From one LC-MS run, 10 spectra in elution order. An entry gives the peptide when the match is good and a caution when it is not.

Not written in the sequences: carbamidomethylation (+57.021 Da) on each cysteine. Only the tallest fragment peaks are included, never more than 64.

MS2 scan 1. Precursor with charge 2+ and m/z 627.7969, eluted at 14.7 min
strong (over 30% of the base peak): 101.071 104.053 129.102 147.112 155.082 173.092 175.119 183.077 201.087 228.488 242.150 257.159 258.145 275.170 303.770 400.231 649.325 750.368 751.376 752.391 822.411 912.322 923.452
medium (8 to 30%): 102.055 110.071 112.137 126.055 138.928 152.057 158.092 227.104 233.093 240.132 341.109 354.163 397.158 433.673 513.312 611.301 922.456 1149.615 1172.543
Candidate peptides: not identified

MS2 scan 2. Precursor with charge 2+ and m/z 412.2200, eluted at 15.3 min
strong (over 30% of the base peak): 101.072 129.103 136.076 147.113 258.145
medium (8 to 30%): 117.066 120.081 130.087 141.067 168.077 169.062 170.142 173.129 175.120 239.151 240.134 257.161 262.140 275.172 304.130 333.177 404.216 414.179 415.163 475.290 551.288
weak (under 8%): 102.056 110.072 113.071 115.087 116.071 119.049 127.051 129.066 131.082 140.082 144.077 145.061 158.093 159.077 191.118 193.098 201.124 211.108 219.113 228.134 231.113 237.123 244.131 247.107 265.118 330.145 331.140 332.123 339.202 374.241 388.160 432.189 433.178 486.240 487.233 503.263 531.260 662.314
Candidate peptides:
1. QGYTVQK - 85%
2. something unlisted - 15%
Theoretical neutral mass: 822.4236 Da
Error: +2.3 ppm
Intensity explained: 59%
Cleavages seen: 4 of 6
Identified fragments:
- y1, 147.11
- y2, 275.17
- y3, 374.24
- y4, 475.29
- y1-H2O, 129.10
- y1-NH3, 130.09
- y2-H2O, 257.16
- y2-NH3, 258.15
- b2-H2O, 168.08
- b2-NH3, 169.06
- b3-H2O, 331.14
- b3-NH3, 332.12
- b4-H2O, 432.19
- b4-NH3, 433.18
- b5-H2O, 531.26
- a1, 101.07
- a2, 158.09
- int. TV-CO, 173.13
- int. TV, 201.12
- int. VQ, 228.13
- int. YT-CO, 237.12
- int. YT-H2O, 247.11
- int. YT, 265.12
- immonium Y, 136.08

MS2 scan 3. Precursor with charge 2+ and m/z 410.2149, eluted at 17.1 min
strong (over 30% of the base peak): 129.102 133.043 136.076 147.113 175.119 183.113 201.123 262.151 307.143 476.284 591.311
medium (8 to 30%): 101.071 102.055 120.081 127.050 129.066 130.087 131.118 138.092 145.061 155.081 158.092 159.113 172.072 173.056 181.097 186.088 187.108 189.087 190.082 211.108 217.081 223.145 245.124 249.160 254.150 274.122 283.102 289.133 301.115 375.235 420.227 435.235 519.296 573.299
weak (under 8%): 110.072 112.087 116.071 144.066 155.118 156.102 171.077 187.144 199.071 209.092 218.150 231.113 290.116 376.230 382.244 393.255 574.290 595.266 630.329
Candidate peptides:
1. EVDTISR - 95%
Theoretical neutral mass: 818.4134 Da
Error: +2.3 ppm
Intensity explained: 27%
Cleavages seen: 5 of 6
Identified fragments:
- y1, 175.12
- y2, 262.15
- y3, 375.24
- y4, 476.28
- y5, 591.31
- y1-NH3, 158.09
- y2-NH3, 245.12
- y5-H2O, 573.30
- b2-H2O, 211.11
- a1, 102.06
- a2, 201.12
- immonium R-NH3, 112.09

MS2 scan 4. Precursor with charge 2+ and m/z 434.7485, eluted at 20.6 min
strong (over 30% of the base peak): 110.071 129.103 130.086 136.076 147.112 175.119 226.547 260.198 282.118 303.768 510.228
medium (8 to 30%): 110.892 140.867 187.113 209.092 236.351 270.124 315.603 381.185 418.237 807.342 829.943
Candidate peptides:
1. SGHVEVIK - 90%
Theoretical neutral mass: 867.4814 Da
Error: +1.2 ppm
Intensity explained: 53%
Cleavages seen: 5 of 7
Identified fragments:
- y1, 147.11
- y2, 260.20
- b3, 282.12
- b4, 381.19
- b5, 510.23
- y1-H2O, 129.10
- y1-NH3, 130.09
- immonium H, 110.07

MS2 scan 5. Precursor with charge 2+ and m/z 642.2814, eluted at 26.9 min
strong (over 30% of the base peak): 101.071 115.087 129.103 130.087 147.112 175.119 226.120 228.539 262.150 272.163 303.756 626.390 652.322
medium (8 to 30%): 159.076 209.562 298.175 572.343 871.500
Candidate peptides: unidentified

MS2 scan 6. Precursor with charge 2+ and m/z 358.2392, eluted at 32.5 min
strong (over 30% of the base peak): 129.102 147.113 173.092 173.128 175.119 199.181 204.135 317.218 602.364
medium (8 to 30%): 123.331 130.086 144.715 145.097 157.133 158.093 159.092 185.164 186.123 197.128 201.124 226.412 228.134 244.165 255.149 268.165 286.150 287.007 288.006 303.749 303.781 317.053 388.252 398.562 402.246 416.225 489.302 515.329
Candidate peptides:
1. IITALGK - 90%
Theoretical neutral mass: 714.4640 Da
Error: -0.2 ppm
Intensity explained: 38%
Cleavages seen: 5 of 6
Identified fragments:
- y1, 147.11
- y2, 204.14
- y3, 317.22
- y4, 388.25
- y5, 489.30
- y1-H2O, 129.10
- y1-NH3, 130.09
- y2-H2O, 186.12
- a2, 199.18

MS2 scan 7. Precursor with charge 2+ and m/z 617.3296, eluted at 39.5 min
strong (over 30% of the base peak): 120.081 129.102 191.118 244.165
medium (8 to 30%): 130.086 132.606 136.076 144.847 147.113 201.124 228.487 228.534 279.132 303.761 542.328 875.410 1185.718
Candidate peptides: unassigned

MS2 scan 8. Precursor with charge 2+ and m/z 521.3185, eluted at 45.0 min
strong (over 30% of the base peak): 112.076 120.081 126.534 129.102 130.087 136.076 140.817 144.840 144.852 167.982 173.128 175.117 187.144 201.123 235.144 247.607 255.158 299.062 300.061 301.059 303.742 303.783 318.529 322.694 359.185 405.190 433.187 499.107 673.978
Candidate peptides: unassigned

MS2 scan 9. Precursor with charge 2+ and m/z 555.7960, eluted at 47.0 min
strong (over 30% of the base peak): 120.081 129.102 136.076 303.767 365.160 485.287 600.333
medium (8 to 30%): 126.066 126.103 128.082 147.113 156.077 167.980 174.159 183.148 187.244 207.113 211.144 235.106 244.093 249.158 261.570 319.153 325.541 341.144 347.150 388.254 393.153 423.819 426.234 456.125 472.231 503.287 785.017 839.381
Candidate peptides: unidentified

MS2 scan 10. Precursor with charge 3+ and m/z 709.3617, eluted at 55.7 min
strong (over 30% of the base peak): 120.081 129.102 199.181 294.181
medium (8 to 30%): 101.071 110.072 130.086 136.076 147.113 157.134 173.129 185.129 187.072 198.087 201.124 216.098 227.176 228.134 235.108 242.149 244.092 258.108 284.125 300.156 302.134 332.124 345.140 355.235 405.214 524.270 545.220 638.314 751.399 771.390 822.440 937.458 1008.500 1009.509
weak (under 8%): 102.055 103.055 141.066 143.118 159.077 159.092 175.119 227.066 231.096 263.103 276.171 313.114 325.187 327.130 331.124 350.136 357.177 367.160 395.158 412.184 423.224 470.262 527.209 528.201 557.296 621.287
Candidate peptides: unassigned

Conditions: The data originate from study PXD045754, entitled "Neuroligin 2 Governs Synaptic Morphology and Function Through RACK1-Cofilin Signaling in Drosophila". The sample is from Drosophila melanogaster. Proteolytic enzyme: trypsin. Instrument: Q Exactive, HCD.